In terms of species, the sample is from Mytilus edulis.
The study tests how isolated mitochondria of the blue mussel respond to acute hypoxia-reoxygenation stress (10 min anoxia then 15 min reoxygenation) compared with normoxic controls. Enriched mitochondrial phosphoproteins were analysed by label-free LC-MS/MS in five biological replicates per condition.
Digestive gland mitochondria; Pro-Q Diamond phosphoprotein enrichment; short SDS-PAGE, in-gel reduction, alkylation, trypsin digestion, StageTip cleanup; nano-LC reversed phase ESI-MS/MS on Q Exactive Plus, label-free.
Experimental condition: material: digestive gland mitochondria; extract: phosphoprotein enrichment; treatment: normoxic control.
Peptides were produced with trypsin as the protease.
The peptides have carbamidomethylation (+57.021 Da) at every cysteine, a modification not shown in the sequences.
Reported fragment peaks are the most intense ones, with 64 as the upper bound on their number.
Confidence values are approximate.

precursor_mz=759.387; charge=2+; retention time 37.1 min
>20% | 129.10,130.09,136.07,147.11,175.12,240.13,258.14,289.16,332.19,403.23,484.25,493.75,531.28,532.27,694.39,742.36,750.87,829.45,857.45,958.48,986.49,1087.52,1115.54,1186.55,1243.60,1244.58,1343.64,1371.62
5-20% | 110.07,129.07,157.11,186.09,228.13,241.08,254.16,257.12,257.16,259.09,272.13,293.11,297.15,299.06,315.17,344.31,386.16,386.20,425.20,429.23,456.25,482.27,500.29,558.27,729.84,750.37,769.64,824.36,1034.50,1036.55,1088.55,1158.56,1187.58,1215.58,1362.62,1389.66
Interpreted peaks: 147.11 y1 +K, 332.19 y3 +GQ, 403.23 y4 +A, 532.27 y5 +E, 824.36 y7 +YE, 1034.50 y9 +PL, 254.16 b2 +RP, 484.25 b4 +TE, 694.39 b6 +PL, 857.45 b7 +Y, 429.23 b7^2, 986.49 b8 +E, 493.75 b8^2, 1115.54 b9 +E, 558.27 b9^2, 1186.55 b10 +A, 1243.60 b11 +G, 1371.62 b12 +Q, 129.10 y1-H2O, 130.09 y1-NH3, 257.16 y2-H2O, 258.14 y2-NH3, 315.17 y3-NH3, 386.20 y4-NH3, 1343.64 y12-H2O, 456.25 a4, 829.45 a7, 750.37 precursor-H2O^2, 750.87 precursor-NH3^2, 129.07 internal AG, 186.09 internal GQ, 241.08 internal EE-H2O, 257.12 internal AGQ, 259.09 internal EE, 293.11 internal YE, 425.20 internal PTEP, 136.07 immonium Y
First choice: RPTEPLYEEAGQK (almost certain, 99%)
Formula: C66H104N18O23
Theoretical neutral mass: 1516.7522 Da
Matched intensity: 68%
Bond coverage: 9 of 12
Measured neutral mass: 1516.759 Da
Order not shown by the fragments: R1-P2, T3-E4, P5-L6